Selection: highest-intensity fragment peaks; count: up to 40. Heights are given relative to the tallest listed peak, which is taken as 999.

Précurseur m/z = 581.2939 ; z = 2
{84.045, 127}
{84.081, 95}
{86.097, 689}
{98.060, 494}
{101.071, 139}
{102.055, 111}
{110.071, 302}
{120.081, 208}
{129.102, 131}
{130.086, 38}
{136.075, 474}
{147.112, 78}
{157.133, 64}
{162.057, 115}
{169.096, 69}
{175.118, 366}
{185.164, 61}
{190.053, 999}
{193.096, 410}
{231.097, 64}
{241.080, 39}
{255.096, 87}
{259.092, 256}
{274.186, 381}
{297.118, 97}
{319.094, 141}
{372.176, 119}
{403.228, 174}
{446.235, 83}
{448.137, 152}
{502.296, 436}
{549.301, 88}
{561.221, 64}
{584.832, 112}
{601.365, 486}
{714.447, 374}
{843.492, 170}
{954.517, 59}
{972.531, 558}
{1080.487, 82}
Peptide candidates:
- [Acetyl]-M[Oxidation]EELVVEVR (99%)
Mods: acetylation on the N-terminus and oxidation on M1; Monoisotopic mass: 1160.5747 Da; Share of listed intensity explained: 66%; Cleavages seen: 8 of 8; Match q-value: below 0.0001; From protein: Fragile X messenger ribonucleoprotein 1 (Fmr1, P35922); Location: 1-9; Organism: Mus musculus; Measured neutral mass: 1160.573 Da
Peak annotations: 175.118 = y1+ | 274.186 = y2+ | 403.228 = y3+ | 502.296 = y4+ | 601.365 = y5+ | 714.447 = y6+ | 843.492 = y7+ | 972.531 = y8+ | 190.053 = b1+ | 319.094 = b2+ | 448.137 = b3+ | 561.221 = b4+ | 954.517 = y8-H2O+ | 255.096 = b2-CH4SO+ | 162.057 = a1+ | 231.097 = internal-EE-CO | 241.080 = internal-EE-H2O | 259.092 = internal-EE | 372.176 = internal-EEL | 84.045 = Imm-E-H2O | 86.097 = Imm-L/I | 102.055 = Imm-E

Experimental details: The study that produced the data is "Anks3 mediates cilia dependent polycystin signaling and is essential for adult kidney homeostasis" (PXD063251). The biological material was derived from Mus musculus. Conditions of this sample: strain: Pkd1 flox/flox; Pax8rtTA; TetOCre; material: primary kidney cell culture; extract: anti-Anks3 immunoprecipitate, 75 kDa gel band. Enzymatic digestion was performed using trypsin. Spectra were acquired on Q Exactive Plus.